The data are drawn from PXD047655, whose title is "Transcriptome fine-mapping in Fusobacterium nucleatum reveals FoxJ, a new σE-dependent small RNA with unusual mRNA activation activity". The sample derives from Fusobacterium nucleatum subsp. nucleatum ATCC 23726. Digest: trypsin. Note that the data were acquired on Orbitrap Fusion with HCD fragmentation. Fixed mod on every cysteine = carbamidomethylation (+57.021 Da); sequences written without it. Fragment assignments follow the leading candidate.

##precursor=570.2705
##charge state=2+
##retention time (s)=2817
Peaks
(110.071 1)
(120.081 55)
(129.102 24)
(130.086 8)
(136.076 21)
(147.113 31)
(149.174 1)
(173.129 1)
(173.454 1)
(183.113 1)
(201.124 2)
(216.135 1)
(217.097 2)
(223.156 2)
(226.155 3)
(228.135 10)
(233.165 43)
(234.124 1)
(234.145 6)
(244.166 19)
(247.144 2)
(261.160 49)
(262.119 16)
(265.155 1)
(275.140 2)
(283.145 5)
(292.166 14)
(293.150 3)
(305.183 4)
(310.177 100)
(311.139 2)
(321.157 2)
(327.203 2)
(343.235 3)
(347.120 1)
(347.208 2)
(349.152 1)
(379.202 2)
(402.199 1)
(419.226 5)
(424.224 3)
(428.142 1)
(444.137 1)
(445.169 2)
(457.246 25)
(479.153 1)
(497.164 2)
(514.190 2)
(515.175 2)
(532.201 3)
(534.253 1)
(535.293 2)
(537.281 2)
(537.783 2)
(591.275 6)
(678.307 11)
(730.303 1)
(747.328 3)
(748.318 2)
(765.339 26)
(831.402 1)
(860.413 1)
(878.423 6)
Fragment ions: y1 at 147.113, y2 at 234.145, y3 at 305.183, y4 at 419.226, y5 at 534.253, y6 at 591.275, y7 at 678.307, y8 at 765.339, y9 at 878.423, b3 at 262.119, y1-H2O at 129.102, y1-NH3 at 130.086, y2-H2O at 216.135, y4-NH3 at 402.199, y8-H2O at 747.328, y8-NH3 at 748.318, y9-H2O at 860.413, a3 at 234.124, int(SSGD) at 347.120, imm(F) at 120.081
Peptide: GGFLSSGDNASK
Probability correct: 0.99
Formula: C47H74N14O19 | Theoretical neutral mass: 1138.5255 Da | Share of listed intensity explained: 38% | Backbone bonds with an ion: 9 of 11 | Protein: Fusobacterium outer membrane protein family (HMPREF0397_1154, D5RD69) | Protein positions: 126-137 | Residues whose order the peaks leave open: G1-F3